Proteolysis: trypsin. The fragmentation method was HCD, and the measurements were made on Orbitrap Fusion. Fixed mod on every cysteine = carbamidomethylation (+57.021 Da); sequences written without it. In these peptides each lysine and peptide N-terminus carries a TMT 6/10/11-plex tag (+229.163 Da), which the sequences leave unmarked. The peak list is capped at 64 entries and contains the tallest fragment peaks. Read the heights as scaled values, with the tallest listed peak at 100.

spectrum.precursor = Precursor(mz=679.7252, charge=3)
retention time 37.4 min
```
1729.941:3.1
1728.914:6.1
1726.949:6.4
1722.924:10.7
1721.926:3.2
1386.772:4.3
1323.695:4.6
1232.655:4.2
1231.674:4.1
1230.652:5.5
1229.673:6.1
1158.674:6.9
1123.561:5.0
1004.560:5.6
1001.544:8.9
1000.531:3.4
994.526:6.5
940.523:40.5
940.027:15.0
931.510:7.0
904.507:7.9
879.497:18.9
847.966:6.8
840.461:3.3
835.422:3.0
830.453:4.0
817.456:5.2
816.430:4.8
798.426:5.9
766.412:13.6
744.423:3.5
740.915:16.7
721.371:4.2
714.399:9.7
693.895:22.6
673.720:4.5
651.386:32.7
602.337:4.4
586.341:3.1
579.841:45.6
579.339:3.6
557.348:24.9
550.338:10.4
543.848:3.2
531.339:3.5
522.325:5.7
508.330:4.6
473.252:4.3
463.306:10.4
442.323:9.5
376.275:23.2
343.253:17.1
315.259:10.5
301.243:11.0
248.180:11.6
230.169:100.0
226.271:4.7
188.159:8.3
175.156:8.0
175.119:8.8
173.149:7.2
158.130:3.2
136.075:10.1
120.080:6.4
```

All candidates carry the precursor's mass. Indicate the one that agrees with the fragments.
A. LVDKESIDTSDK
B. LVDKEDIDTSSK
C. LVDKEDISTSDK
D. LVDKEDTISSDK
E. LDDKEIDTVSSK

Result: B, LVDKEDIDTSSK.

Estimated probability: 99%
Assigned peaks:
376.275	y1
463.306	y2
550.338	y3
651.386	y4
766.412	y5
879.497	y6
994.526	y7
1123.561	y8
740.915	y9^2
798.426	y10^2
847.966	y11^2
343.253	b1
442.323	b2
557.348	b3
522.325	b5^2
1158.674	b6
579.841	b6^2
1386.772	b8
693.895	b8^2
744.423	b9^2
315.259	a1
673.720	precursor-H2O^3
602.337	int DKE
230.169	cleaved tag